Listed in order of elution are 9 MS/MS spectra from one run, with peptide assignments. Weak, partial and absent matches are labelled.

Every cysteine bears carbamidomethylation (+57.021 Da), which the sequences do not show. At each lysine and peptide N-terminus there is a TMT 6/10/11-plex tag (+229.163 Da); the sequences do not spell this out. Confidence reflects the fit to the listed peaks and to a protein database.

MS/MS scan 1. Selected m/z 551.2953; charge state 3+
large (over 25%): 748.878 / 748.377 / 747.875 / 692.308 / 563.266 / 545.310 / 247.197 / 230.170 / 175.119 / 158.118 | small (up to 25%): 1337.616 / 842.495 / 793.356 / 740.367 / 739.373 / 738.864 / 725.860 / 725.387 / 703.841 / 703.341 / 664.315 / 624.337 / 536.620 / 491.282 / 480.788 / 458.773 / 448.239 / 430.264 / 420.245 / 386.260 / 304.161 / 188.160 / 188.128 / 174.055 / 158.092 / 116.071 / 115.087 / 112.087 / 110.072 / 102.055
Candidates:
#1 W[Dioxidation]DETPKTER 0.90
Mods: dioxidation on W1
Monoisotopic mass: 1650.8619 Da
Share of listed intensity explained: 57%
Cleavages seen: 7 of 8
Ions assigned:
y1: 175.119
y2: 304.161
y5^2: 430.264
y6^2: 480.788
y7^2: 545.310
b1: 448.239
b2: 563.266
b3: 692.308
b4: 793.356
b6^2: 624.337
y1-NH3: 158.092
y5-NH3: 842.495
a1: 420.245
a3: 664.315
imm. E: 102.055
imm. R-NH3: 112.087
cleaved tag: 230.170

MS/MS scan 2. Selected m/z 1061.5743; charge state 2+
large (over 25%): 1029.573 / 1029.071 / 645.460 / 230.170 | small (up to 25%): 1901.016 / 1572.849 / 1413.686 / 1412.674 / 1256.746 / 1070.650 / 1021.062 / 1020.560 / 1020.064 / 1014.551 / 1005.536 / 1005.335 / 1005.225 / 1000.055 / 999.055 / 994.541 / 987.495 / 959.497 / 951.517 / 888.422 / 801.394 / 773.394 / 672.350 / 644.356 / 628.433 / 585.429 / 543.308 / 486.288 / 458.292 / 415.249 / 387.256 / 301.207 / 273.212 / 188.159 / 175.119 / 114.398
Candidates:
#1 ANAGEESVM[Oxidation]NLDKLR with an M+1 precursor 0.99
Mods: oxidation on M9
Monoisotopic mass: 2120.1301 Da
Share of listed intensity explained: 79%
Cleavages seen: 10 of 14
Ions assigned:
y1: 175.119
y3: 645.460
b1: 301.207
b2: 415.249
b3: 486.288
b4: 543.308
b5: 672.350
b6: 801.394
b7: 888.422
b8: 987.495
y3-NH3: 628.433
y7-CH4SO: 1070.650
y9-CH4SO: 1256.746
b12-CH4SO: 1412.674
a1: 273.212
a2: 387.256
a3: 458.292
a5: 644.356
a6: 773.394
a8: 959.497
parent-CH4SO^2: 1029.071
cleaved tag: 230.170
parent-CH4SO^2 iso1: 1029.573
b12-CH4SO iso1: 1413.686

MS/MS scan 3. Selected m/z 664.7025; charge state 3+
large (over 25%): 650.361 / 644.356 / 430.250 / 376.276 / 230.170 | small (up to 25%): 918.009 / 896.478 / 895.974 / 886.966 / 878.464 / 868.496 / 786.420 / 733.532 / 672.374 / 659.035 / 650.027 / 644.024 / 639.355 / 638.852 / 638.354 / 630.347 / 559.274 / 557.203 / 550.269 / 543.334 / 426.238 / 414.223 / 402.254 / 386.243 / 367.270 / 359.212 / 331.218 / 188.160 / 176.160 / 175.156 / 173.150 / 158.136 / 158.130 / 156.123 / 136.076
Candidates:
#1 EAIEGTYIDKK and a calcium ion in place of two protons (+37.947 Da), position not fixed by the fragments 0.90
Ions assigned:
y1: 376.276
y2: 733.532
y2^2: 367.270
b1: 359.212
b2: 430.250
b3: 543.334
b4: 672.374
y3-H2O: 868.496
a1: 331.218
a2: 402.254
imm. Y: 136.076
cleaved tag: 230.170

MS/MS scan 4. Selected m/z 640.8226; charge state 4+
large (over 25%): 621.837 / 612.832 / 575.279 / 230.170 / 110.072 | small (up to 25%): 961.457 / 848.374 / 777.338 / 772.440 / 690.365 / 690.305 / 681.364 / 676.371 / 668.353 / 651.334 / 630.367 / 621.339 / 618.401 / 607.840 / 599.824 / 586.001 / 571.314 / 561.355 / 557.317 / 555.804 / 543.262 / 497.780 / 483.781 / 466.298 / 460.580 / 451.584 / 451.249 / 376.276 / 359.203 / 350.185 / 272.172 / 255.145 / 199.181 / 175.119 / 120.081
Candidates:
#1 CEDRP[Oxidation]VVFTHLLASDSESPR 0.25
#2 CEDRPVVFTH[Oxidation]LLASDSESPR 0.10
#3 another sequence or form 0.65
The peaks do not settle the modification site.
Ions assigned for the first candidate:
y1: 175.119
y2: 272.172
y3: 359.203
y5: 575.279
y6: 690.305
y7: 777.338
y8: 848.374
y9: 961.457
y2-NH3: 255.145
imm. H: 110.072
imm. F: 120.081
cleaved tag: 230.170

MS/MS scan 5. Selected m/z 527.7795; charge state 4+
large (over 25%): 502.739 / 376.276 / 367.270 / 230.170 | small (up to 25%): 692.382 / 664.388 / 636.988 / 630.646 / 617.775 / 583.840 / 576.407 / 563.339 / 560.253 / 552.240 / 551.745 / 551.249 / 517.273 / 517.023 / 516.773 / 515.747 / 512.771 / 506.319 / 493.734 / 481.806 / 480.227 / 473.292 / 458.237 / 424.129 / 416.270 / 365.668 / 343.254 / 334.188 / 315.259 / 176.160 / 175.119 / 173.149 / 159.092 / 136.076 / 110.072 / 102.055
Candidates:
#1 LYTEAWDNDKK with a calcium ion in place of two protons (+37.947 Da) (unlocalised) 0.90
Ions assigned:
y1: 376.276
y2^2: 367.270
y4^2: 481.806
y7^3: 458.237
b1: 343.254
b2: 506.319
y3-NH3^2: 416.270
y4-NH3^2: 473.292
a1: 315.259
imm. E: 102.055
imm. Y: 136.076
imm. W: 159.092
cleaved tag: 230.170

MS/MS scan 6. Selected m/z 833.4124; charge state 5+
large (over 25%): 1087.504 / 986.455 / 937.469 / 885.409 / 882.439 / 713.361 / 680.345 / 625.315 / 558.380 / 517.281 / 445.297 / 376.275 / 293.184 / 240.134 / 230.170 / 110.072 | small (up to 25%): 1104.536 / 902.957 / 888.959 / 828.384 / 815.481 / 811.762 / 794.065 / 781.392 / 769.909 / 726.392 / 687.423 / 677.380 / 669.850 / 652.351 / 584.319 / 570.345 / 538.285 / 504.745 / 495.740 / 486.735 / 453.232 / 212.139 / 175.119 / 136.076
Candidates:
#1 SEETDWKVAIQ[Deamidated]SFRGTEYTMSGLTTGDEYVFR 0.40
#2 SEETDWKVAIQSFRGTEYTMSGLTTGDEYVFR with an M+1 precursor 0.20
#3 another sequence or form 0.40
Either deamidation, or the instrument picked a heavier isotope.
Ions assigned for the first candidate:
y1: 175.119
y4: 584.319
y5: 713.361
y6: 828.384
y7: 885.409
y8: 986.455
y9: 1087.504
imm. Y: 136.076
cleaved tag: 230.170

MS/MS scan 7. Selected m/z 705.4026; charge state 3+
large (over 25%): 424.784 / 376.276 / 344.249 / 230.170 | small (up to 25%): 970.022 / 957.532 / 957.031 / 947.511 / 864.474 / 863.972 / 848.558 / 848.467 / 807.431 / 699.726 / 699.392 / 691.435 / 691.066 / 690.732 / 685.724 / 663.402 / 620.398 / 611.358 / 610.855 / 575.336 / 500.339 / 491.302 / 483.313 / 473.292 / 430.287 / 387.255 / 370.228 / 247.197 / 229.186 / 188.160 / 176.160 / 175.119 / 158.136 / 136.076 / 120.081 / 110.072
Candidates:
#1 RLYTEAWDKDK with an M+2 precursor 0.90
Mods: only the fixed ones
Monoisotopic mass: 2111.1984 Da
Share of listed intensity explained: 46%
Cleavages seen: 7 of 10
Ions assigned:
y1: 376.276
y2: 491.302
y3: 848.558
y3^2: 424.784
y5^2: 575.336
y6^2: 610.855
y9^2: 807.431
y10^2: 863.972
y2-H2O: 473.292
imm. Y: 136.076
cleaved tag: 230.170
y6^2 iso1: 611.358
y10^2 iso1: 864.474

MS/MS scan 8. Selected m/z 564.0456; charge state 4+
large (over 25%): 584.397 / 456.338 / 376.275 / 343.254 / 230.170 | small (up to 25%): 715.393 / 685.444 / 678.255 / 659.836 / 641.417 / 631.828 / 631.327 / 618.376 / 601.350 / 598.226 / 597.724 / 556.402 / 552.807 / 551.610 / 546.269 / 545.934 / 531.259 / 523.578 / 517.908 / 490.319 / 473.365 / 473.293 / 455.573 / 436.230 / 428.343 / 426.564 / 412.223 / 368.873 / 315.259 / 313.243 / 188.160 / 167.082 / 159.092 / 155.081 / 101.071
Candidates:
#1 IIQTPGLWESENQNK plus a calcium ion in place of two protons (+37.947 Da), site not determined 0.90
Ions assigned:
y1: 376.275
y2: 490.319
y3: 618.376
b1: 343.254
b2: 456.338
b3: 584.397
b4: 685.444
y2-NH3: 473.293
y3-NH3: 601.350
y4-NH3: 715.393
a1: 315.259
a2: 428.343
a3: 556.402
int PG: 155.081
imm. Q: 101.071
imm. W: 159.092
cleaved tag: 230.170

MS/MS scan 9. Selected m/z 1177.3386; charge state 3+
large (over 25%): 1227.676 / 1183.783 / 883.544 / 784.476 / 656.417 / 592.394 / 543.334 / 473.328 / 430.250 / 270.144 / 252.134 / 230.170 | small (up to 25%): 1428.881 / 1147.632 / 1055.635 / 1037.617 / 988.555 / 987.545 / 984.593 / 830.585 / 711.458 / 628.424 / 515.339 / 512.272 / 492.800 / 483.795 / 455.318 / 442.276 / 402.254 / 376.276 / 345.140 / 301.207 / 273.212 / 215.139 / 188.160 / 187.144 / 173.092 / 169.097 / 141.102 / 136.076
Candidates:
#1 AELIQVTAGDPATLEYTVSGTPE[Methyl]LKPK 0.85
#2 another sequence or form 0.15
Mods: methylation on E23
Monoisotopic mass: 3528.9900 Da
Share of listed intensity explained: 94%
Cleavages seen: 14 of 26
Ions assigned:
y1: 376.276
y2: 473.328
y3: 830.585
y6: 1183.783
y6^2: 592.394
y9: 1428.881
b1: 301.207
b2: 430.250
b3: 543.334
b4: 656.417
b5: 784.476
b6: 883.544
b7: 984.593
b8: 1055.635
b10: 1227.676
y2-H2O: 455.318
b8-H2O: 1037.617
a1: 273.212
a2: 402.254
a3: 515.339
a4: 628.424
int PA-CO: 141.102
int PA: 169.097
int TA: 173.092
int TL-CO: 187.144
int TL: 215.139
int PAT-H2O: 252.134
int PAT: 270.144
int TAGD: 345.140
int PATLE: 512.272
int PE[Methyl]LK: 711.458
imm. Y: 136.076
cleaved tag: 230.170

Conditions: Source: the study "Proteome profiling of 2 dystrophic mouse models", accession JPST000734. Sampled organism(s): Mus musculus. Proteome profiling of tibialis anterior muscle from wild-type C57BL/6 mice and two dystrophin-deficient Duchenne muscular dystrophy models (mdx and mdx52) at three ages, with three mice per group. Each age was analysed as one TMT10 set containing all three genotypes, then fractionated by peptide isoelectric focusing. Sample details: strain: C57BL/6 background; material: tibialis anterior muscle; health: mixed: healthy and Duchenne muscular dystrophy models; multiplexed genotypes: wild type, mdx, mdx52 (3 mice each); fraction: IEF fraction 59. The proteins were cleaved with trypsin. Fragmentation: HCD; instrument: Q Exactive.